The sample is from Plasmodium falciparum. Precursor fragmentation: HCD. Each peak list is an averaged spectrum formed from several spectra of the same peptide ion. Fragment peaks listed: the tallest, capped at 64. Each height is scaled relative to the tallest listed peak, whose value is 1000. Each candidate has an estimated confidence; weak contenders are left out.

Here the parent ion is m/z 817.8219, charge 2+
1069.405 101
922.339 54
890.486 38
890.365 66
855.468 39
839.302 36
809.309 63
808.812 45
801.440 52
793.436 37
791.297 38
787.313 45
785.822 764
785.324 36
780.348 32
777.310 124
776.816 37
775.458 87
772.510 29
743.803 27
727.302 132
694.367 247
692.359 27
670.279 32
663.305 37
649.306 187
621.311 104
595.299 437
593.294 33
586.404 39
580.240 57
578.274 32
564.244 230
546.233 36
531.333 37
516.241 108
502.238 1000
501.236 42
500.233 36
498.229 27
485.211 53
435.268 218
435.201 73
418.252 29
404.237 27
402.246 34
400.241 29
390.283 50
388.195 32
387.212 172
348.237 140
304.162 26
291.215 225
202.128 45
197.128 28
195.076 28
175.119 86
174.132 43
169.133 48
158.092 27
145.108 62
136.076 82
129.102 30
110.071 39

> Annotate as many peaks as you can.
175.12 [y1 +R]; 304.16 [y2 +E]; 435.20 [y3 +M]; 564.24 [y4 +E]; 839.30 [y6 +C[Carbamidomethyl]D]; 202.13 [b1 +[iTRAQ4plex]-G]; 387.21 [b3 +AN]; 502.24 [b4 +D]; 649.31 [b5 +F]; 158.09 [y1-NH3]; 546.23 [y4-H2O]; 922.34 [y7-CH4SO]; 1069.41 [y8-CH4SO]; 485.21 [b4-NH3]; 621.31 [a5]; 785.82 [precursor-CH4SO++]; 808.81 [precursor-H2O++]; 809.31 [precursor-NH3++]; 145.11 [whole tag]

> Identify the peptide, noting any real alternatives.
[iTRAQ4plex]-GANDFM[Oxidation]C[Carbamidomethyl]DEMER
Est. probability: 0.98

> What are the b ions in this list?
b1, b3, b4 and b5.

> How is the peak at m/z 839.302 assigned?
That's y6 at m/z 839.302, in other words the last 6 residues (CDEMER), charge 1+.